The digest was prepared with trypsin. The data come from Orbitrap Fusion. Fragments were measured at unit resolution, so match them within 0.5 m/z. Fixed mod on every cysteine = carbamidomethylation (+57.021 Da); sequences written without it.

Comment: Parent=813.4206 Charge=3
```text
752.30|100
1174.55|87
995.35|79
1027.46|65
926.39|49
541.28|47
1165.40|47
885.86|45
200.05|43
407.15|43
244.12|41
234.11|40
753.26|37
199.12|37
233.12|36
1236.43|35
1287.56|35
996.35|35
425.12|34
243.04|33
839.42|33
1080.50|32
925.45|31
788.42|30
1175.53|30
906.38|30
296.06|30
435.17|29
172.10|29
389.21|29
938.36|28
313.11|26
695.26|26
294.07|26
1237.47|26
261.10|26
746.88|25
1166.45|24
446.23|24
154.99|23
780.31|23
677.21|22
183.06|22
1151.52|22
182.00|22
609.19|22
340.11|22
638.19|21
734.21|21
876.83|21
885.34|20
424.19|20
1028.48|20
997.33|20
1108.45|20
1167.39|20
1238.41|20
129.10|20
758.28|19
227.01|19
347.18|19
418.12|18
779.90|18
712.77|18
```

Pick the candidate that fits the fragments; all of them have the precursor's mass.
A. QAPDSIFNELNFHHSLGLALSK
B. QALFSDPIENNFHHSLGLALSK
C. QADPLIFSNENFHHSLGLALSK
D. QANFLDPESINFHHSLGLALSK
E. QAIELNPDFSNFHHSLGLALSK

Answer: E (QAIELNPDFSNFHHSLGLALSK). Number of matched b and y ions: 7 for A, 8 for B, 8 for C, 7 for D and 11 for E.

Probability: 99%
Fragment matches:
234.11: y2
347.18: y3
418.12: y4
788.42: y8
925.45: y9
779.90: y14²⁺
885.86: y16²⁺
200.05: b2
313.11: b3
926.39: b16²⁺
129.10: y1-H2O
182.00: b2-H2O
183.06: b2-NH3
296.06: b3-NH3
424.19: b4-H2O
425.12: b4-NH3
172.10: a2